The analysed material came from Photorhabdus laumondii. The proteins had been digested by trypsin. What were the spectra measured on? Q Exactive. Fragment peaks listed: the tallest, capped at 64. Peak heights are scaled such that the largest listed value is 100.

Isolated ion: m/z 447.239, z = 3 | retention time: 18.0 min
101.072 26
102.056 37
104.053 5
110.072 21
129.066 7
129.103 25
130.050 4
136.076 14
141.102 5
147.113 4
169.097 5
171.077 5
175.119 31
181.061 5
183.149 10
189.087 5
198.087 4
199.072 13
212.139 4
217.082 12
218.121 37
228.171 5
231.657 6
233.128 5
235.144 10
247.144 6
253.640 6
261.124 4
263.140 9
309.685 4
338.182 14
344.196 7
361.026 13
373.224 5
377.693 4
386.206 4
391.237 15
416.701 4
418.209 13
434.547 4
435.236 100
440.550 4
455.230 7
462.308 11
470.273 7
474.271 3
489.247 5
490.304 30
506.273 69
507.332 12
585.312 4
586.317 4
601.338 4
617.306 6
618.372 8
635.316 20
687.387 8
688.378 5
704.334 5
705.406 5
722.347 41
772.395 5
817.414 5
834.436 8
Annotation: 175.119: y1+, 338.182: y2+, 435.236: y3+, 218.121: y3++, 506.273: y4+, 253.640: y4++, 635.316: y5+, 722.347: y6+, 228.171: b2+, 391.237: b3+, 490.304: b4+, 309.685: b5++, 834.436: b7+, 418.209: y3-NH3+, 489.247: y4-NH3+, 617.306: y5-H2O+, 704.334: y6-H2O+, 416.701: y7-H2O++, 373.224: b3-H2O+, 601.338: b5-NH3+, 687.387: b6-H2O+, 344.196: b6-H2O++, 817.414: b7-NH3+, 462.308: a4+, 141.102: internal AP-CO, 169.097: internal AP, 189.087: internal SE-CO, 199.072: internal SE-H2O, 217.082: internal SE, 233.128: internal PY-CO, 235.144: internal VY-CO, 261.124: internal PY, 263.140: internal VY, 101.072: Q immonium, 102.056: E immonium, 136.076: Y immonium
Rank 1: KVYVQSEAPYR (confident, 99%)
Formula: C61H94N16O18
Intensity explained: 75%
Bonds covered: 9 of 10
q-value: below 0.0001
From protein: Efflux pump membrane transporter (GPY51_11160, A0A6L9JKQ3)
Protein positions: 769-779
Protein's organism: Photorhabdus laumondii
Order taken from the database: K1-V2